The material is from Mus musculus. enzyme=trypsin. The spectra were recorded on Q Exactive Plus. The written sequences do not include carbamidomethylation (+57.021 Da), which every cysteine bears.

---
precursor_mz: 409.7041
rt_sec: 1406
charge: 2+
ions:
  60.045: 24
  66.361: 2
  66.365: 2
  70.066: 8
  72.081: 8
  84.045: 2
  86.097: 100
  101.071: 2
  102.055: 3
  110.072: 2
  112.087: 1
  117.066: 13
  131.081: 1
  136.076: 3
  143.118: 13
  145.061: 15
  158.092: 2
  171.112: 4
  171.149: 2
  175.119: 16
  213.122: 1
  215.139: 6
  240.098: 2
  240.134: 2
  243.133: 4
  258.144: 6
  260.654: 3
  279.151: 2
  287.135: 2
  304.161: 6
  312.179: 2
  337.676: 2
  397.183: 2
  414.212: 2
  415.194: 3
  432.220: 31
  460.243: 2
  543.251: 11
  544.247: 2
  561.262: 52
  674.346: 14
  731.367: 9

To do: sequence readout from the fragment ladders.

Precursor m/z 409.7041 at 2+ works out to 817.394 Da neutral mass.

Here is the y series, read from the C-terminus and starting from water plus a proton (19.018):
y1 175.119: +156.101 = R
y2 304.161: +129.042 = E
y3 432.220: +128.059 = Q
y4 561.262: +129.042 = E
y5 674.346: +113.084 = L/I
y6 731.367: +57.021 = G
Last y -> MH+ (whole peptide): 87.03 = S

b series read N-terminus first; origin at a proton (1.007):
b2 145.061: +144.054 = possibly G + S
b3 258.144: +113.083 = L/I

The sequence assigned to this spectrum is SGLEQER, and its computed mass is 817.393 Da. Note that the steps do not separate L from I.

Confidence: 0.99
Peak labels: {"L/I immonium": 86.10, "y4": 561.26, "y3": 432.22, "a1": 60.05, "y1": 175.12, "b2": 145.06, "y5": 674.35, "a2": 117.07, "internal GL-CO": 143.12, "y4-H2O": 543.25, "y6": 731.37, "y2": 304.16, "b3": 258.14, "internal LE-CO": 215.14, "internal LE": 243.13, "internal GL": 171.11, "y3-NH3": 415.19, "E immonium": 102.06, "E-H2O immonium": 84.05, "b3-H2O": 240.13, "y3-H2O": 414.21, "y1-NH3": 158.09, "y5++": 337.68, "y2-NH3": 287.14, "Q immonium": 101.07, "R-NH3 immonium": 112.09}